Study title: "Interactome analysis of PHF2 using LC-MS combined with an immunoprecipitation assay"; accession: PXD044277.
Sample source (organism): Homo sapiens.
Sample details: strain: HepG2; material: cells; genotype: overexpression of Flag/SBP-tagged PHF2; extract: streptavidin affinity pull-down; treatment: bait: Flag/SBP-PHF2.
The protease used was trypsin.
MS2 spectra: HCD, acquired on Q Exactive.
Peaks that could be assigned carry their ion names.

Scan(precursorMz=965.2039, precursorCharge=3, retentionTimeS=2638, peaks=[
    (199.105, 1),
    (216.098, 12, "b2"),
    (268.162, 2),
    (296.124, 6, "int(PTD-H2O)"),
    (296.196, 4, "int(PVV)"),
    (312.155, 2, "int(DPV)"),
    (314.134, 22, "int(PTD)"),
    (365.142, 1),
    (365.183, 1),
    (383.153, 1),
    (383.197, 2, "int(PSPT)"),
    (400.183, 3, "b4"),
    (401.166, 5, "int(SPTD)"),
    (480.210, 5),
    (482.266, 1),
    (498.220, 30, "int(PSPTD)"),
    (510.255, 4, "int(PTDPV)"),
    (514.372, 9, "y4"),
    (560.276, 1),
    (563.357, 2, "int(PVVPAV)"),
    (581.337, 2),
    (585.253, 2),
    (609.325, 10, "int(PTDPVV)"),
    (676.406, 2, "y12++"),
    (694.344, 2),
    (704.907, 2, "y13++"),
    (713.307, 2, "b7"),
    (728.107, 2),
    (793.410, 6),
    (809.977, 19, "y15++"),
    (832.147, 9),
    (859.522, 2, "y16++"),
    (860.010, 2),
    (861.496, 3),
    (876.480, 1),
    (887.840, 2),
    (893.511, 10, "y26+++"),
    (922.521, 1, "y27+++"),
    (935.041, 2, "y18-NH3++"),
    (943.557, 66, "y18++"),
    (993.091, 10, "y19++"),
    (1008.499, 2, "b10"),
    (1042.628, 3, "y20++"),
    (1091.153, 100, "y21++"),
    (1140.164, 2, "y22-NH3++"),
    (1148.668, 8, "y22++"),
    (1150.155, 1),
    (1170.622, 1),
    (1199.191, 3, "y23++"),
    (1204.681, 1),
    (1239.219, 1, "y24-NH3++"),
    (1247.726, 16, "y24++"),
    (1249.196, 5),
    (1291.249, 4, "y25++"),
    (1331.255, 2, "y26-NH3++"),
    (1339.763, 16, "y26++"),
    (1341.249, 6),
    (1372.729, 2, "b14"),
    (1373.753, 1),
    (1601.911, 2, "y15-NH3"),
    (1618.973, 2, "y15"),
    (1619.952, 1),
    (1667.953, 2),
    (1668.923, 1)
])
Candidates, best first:
* (cam)-ASPSPTDPVVPAVPIGPPPAGFRDILLR 65%
* none of these 35%